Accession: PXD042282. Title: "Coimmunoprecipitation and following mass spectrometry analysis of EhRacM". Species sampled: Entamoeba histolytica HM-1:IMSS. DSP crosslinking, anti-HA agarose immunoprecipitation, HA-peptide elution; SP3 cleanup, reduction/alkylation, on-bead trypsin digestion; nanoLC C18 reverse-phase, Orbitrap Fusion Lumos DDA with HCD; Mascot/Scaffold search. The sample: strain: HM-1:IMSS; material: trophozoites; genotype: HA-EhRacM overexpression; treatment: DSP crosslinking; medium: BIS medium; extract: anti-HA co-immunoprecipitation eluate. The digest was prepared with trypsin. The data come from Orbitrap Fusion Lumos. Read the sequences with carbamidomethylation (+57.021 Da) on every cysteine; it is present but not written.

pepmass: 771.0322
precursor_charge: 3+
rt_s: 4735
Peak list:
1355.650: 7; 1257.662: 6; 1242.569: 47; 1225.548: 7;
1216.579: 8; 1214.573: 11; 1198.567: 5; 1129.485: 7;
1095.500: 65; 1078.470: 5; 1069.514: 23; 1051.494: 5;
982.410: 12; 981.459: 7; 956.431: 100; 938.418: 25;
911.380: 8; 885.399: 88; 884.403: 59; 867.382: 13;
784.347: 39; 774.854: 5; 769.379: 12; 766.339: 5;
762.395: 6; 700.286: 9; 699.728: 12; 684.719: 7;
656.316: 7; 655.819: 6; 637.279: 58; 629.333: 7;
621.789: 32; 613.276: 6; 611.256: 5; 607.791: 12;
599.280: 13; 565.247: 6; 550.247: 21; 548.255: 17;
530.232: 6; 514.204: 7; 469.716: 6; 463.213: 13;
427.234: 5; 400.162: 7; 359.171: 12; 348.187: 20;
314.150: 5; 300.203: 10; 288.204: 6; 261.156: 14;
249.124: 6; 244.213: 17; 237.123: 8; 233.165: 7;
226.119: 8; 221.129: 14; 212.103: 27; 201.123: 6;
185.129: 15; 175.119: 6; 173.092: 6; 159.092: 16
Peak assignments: 956.431 [y9]; 885.399 [y8]; 1095.500 [b9]; 884.403 [b7]; 637.279 [y6]; 1242.569 [b10]; 784.347 [y7]; 621.789 [b10++]; 212.103 [internal-PN]; 938.418 [y9-H2O]; 1069.514 [y10]; 550.247 [y5]; 348.187 [y3]; 548.255 [b9++]; 159.092 [W immonium]; 185.129 [b2]; 261.156 [y2]; 221.129 [internal-TF-CO]; 463.213 [y4]; 867.382 [b7-NH3]; 769.379 [b6]; 359.171 [internal-PNF]; 1214.573 [a10]; 1216.579 [y11]; 981.459 [b8]; 1225.548 [b10-NH3]; 1355.650 [b11]; 400.162 [internal-HFD]; 514.204 [internal-NHFD]; 173.092 [internal-AT]; 469.716 [y9-H2O++]; 249.124 [internal-TF]; 613.276 [b10-NH3++]; 766.339 [y7-H2O]; 1078.470 [b9-NH3]; 1198.567 [y11-H2O]
Call: LAWNHFDPNFIATFSSDSNK
Estimated confidence: 99%
Could also be: none in contention
Modifications: none | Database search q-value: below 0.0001 | Measured neutral mass: 2310.075 Da | Order not fixed by the main ion series: L1-A2, W3-F6, N19-K20